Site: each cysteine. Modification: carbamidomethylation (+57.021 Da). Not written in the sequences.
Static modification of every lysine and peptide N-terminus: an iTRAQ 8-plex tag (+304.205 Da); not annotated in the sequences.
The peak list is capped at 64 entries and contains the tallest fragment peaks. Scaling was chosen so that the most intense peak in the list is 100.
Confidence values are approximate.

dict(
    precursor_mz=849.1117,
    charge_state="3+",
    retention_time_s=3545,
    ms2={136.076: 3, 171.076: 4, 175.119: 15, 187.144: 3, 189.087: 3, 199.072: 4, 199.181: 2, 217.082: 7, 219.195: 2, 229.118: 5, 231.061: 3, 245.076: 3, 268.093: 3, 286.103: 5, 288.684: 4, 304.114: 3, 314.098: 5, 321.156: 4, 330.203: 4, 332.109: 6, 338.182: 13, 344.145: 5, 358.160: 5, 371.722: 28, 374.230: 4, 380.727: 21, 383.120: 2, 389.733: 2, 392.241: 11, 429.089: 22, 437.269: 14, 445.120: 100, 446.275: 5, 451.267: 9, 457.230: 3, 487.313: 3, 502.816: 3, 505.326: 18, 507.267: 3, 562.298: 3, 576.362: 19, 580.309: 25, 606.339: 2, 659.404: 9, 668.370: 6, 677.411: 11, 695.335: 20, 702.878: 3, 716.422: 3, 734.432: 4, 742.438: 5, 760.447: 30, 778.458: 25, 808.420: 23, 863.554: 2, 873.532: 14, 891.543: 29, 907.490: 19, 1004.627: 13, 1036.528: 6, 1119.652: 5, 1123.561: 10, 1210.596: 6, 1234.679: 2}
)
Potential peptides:
  SIATTLIDDTSSEVLDELYR (prob. 0.99)
Modifications: only the fixed ones | Molecular formula: C103[13C]7H181N26[15N]O41 | Calculated mass: 2544.3113 Da | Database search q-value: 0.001
Assignments:
| m/z | ion |
|---|---|
| 136.076 | imm(Y) |
| 171.076 | int. TS-H2O |
| 175.119 | y1 |
| 189.087 | int. TS |
| 199.072 | int. DT-H2O |
| 217.082 | int. DT |
| 229.118 | int. ID |
| 231.061 | int. DD |
| 245.076 | int. DE |
| 286.103 | int. DTS-H2O |
| 304.114 | int. DTS |
| 314.098 | int. DDT-H2O |
| 321.156 | y2-NH3 |
| 332.109 | int. DDT |
| 338.182 | y2 |
| 344.145 | int. IDD |
| 358.160 | int. LDE |
| 392.241 | b1 |
| 451.267 | y3 |
| 457.230 | int. LIDD |
| 487.313 | b2-H2O |
| 505.326 | b2 |
| 562.298 | y4-H2O |
| 576.362 | b3 |
| 580.309 | y4 |
| 659.404 | b4-H2O |
| 677.411 | b4 |
| 695.335 | y5 |
| 760.447 | b5-H2O |
| 778.458 | b5 |
| 808.420 | y6 |
| 863.554 | a6 |
| 873.532 | b6-H2O |
| 891.543 | b6 |
| 907.490 | y7 |
| 1004.627 | b7 |
| 1036.528 | y8 |
| 1119.652 | b8 |
| 1123.561 | y9 |
| 1210.596 | y10 |
| 1234.679 | b9 |

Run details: The sample analysed here came from Rattus rattus. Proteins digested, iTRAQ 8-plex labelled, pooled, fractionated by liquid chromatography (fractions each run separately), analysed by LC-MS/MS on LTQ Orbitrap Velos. Sample conditions: material: INS-1E insulinoma cells; strain: INS-1E. The proteins underwent trypsin digestion. Fragment spectra were generated by HCD and measured on LTQ Orbitrap Velos.